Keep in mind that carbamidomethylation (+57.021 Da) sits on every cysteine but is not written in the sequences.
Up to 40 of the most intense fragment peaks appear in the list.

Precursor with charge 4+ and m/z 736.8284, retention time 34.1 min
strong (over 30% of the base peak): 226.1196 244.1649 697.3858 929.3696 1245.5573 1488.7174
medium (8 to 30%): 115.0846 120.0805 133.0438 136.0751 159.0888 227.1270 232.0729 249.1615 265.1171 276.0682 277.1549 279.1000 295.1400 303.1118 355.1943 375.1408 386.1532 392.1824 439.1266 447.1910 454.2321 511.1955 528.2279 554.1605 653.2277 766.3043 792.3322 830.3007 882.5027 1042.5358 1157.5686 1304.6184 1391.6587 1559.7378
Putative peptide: LYDYCDVPQCAAPSFDCGKPQVEPK
Estimated probability: 99%
Modified residues: only the fixed ones
Calculated mass: 2943.2878 Da
Error: -1.1 ppm
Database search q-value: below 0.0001
Protein match: Plasminogen (PLG, P00747)
Protein positions: 551-575
Species: Homo sapiens
Stretches of unproven order: L1-Y2, Y4-D6, P8-A11, G18-K19, P20-E23, P24-K25
Ions assigned:
1488.72  y13
697.39  y6
244.16  y2
226.12  internal-PQ
929.37  b7
136.08  imm Y
355.19  y3-H2O
830.30  b6
439.13  internal-DYC
1042.54  y9
392.18  b3
120.08  imm F
249.16  a2
1391.66  y12
277.15  b2
133.04  imm C(cam)
1304.62  y11
232.07  internal-CA
1157.57  y10
303.11  internal-CAA
454.23  internal-PQVE
882.50  y8
1559.74  y14

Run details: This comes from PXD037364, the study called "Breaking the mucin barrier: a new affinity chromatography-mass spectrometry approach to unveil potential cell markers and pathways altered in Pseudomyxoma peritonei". The study covers Homo sapiens and Trypanosoma cruzi cruzi. Digestion was done with trypsin. The experiment used TripleTOF 6600 as its mass spectrometer.